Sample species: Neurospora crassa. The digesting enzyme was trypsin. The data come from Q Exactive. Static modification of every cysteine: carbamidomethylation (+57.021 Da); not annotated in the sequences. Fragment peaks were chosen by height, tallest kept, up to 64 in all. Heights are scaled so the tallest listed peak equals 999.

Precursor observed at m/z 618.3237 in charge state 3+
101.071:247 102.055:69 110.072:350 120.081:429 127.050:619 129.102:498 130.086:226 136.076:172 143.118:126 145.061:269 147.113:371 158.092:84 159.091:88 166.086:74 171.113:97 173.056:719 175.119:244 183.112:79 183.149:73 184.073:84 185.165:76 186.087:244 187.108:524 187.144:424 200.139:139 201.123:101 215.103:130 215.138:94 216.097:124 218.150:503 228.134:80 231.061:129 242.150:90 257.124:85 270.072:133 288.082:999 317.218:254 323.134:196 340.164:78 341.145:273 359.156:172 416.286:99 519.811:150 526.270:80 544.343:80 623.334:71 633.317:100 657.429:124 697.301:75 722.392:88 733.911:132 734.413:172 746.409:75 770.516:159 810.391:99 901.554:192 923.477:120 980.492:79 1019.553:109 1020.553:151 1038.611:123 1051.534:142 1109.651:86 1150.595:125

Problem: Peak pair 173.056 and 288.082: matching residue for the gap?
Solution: With a residue mass of 115.027, aspartate (D) matches the gap of 115.026.

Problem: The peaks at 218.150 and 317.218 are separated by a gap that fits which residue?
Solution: Here the gap is 99.068, a match for valine (V) with its residue mass of 99.068.

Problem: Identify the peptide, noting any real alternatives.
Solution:
#1 GDDVANATAHMLLQVVAK, probability 0.99

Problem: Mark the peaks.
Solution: 147.113 y1, 218.150 y2, 317.218 y3, 416.286 y4, 544.343 y5, 657.429 y6, 770.516 y7, 901.554 y8, 1038.611 y9, 519.811 y9++, 1109.651 y10, 733.911 y14++, 173.056 b2, 288.082 b3, 129.102 y1-H2O, 130.086 y1-NH3, 200.139 y2-H2O, 201.123 y2-NH3, 270.072 b3-H2O, 145.061 a2, 143.118 internal VA-CO, 158.092 internal AN-CO, 171.113 internal VA, 186.087 internal AN, 187.108 internal DV-CO, 215.103 internal DV, 228.134 internal QV, 231.061 internal DD, 242.150 internal LQ, 257.124 internal ANA, 101.071 Q immonium, 110.072 H immonium, 734.413 y14++ isotope

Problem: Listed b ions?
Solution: b2 and b3.

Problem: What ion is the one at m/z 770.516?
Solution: The ion observed at m/z 770.516 is y7. It represents the last 7 residues (LLQVVAK), charge 1+.

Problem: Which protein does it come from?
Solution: Translation initiation factor eIF2B subunit beta (NCU08952, Q1K6L3), residues 42 to 59.